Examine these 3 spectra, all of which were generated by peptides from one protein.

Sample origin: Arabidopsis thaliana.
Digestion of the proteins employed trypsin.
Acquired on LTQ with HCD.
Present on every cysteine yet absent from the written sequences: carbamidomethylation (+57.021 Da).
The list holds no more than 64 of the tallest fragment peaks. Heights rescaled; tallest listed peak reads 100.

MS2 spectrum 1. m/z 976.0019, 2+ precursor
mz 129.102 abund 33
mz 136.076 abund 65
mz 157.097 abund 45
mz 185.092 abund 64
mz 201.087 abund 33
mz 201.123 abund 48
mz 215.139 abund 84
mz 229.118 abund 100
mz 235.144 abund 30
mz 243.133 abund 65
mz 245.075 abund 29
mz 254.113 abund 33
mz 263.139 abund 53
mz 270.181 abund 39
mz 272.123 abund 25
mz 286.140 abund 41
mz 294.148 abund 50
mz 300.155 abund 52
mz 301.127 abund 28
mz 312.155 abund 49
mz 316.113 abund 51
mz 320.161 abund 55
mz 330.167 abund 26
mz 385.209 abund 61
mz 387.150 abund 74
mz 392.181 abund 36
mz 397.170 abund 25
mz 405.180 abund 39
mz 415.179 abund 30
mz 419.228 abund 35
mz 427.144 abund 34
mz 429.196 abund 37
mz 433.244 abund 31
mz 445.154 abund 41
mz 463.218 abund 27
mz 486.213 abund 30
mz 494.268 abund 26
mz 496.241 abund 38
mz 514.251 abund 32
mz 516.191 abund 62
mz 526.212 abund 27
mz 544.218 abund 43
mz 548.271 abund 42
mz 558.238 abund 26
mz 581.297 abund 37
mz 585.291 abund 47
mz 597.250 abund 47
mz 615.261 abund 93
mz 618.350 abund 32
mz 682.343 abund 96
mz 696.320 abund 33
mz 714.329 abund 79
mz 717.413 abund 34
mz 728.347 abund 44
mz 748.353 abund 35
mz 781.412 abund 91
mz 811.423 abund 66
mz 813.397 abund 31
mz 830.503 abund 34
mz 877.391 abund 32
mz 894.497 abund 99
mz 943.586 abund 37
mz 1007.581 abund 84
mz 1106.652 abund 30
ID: ELSPSSDEVIIVTSSLM[Oxidation]K - 99%
Peak identities: 129.102: y(1)-H2O | 215.139: a(2) | 243.133: b(2) | 254.113: int. SPS-H2O | 272.123: int. SPS | 294.148: y(2) | 312.155: b(3)-H2O | 330.167: b(3) | 385.209: int. LSPS | 387.150: int. PSSD | 494.268: y(4) | 496.241: b(5)-H2O | 514.251: b(5) | 516.191: int. PSSDE | 581.297: y(5) | 615.261: int. PSSDEV | 618.350: y(11)^2+ | 682.343: y(6) | 717.413: y(7)-CH4SO | 781.412: y(7) | 811.423: y(15)^2+ | 830.503: y(8)-CH4SO | 894.497: y(8) | 943.586: y(9)-CH4SO | 1007.581: y(9) | 1106.652: y(10)

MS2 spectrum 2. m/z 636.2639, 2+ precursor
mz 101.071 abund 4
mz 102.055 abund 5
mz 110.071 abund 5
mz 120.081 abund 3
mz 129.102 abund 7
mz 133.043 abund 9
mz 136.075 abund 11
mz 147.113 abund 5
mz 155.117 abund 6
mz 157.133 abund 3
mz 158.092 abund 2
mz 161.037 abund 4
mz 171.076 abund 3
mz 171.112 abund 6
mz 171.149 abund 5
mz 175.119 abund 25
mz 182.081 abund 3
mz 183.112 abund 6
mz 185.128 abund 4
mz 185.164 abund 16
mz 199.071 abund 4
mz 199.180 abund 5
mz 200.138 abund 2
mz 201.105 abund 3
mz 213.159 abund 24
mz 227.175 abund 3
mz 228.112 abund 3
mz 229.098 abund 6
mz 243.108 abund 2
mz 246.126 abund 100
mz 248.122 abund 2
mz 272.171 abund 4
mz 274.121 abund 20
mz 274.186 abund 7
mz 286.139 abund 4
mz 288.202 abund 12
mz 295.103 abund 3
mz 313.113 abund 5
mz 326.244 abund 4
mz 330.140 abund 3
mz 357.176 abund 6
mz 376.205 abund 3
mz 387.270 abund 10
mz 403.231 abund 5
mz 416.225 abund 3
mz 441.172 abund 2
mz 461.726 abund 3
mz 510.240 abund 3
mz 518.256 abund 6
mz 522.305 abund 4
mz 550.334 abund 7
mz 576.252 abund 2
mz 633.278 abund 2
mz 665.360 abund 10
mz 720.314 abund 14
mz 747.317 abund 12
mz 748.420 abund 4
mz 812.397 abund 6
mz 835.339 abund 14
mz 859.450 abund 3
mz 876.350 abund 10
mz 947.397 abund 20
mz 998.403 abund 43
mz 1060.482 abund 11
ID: CIYDSDDEVR - 99%
Peak identities: 102.055: immonium E | 133.043: a(1) | 136.075: immonium Y | 158.092: y(1)-NH3 | 175.119: y(1) | 246.126: a(2) | 274.121: b(2) | 274.186: y(2) | 403.231: y(3) | 518.256: y(4) | 633.278: y(5) | 720.314: y(6) | 835.339: y(7) | 998.403: y(8)
Looks chimeric with: VLIAEGNCGSPR [z=2] - 213.159: b(2) | 272.171: y(2) | 326.244: b(3) | 416.225: y(4) | 576.252: y(5) | 747.317: y(7) | 947.397: y(9) | 1060.482: y(10)

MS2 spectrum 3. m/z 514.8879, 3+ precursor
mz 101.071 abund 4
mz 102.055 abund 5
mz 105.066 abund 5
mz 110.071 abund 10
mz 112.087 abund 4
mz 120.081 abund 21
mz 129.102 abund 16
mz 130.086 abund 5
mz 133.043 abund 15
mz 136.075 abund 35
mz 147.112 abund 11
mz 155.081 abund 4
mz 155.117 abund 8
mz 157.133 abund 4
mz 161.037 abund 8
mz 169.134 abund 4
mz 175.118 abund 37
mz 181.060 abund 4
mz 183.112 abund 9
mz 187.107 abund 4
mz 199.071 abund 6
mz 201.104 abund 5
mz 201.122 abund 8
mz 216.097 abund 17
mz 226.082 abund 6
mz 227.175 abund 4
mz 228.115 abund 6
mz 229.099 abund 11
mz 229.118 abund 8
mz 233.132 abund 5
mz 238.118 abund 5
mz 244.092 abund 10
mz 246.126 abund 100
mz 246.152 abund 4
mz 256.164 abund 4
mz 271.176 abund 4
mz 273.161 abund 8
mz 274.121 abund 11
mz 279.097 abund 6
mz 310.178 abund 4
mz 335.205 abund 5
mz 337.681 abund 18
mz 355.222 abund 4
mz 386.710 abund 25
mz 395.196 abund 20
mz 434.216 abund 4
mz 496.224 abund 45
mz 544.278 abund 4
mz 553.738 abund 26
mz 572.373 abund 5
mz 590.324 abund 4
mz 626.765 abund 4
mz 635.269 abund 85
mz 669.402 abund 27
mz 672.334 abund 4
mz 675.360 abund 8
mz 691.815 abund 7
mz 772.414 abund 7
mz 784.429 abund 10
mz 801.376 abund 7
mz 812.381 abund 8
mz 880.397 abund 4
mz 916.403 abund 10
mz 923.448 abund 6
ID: CIYDSDDEVRDR - 99%
Peak identities: 102.055: immonium E | 112.087: immonium R-NH3 | 133.043: a(1) | 136.075: immonium Y | 175.118: y(1) | 246.126: a(2) | 273.161: y(4)^2+ | 274.121: b(2) | 279.097: int. YD | 337.681: y(5)^2+ | 395.196: y(6)^2+ | 496.224: y(8)^2+ | 553.738: y(9)^2+ | 635.269: y(10)^2+ | 691.815: y(11)^2+
Looks chimeric with: IDEGAAYYK [z=2] - 147.112: y(1) | 229.118: b(2) | 310.178: y(2) | 544.278: y(4) | 672.334: y(6) | 801.376: y(7) | 916.403: y(8)

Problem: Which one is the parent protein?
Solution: Coatomer subunit gamma (At4g34450, Q0WW26).

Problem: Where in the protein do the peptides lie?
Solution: ELSPSSDEVIIVTSSLMK (96-113), CIYDSDDEVR (521-530), CIYDSDDEVRDR (521-532).

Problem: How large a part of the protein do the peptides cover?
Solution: The peptides cover 30 of the 886 residues, i.e. 3%.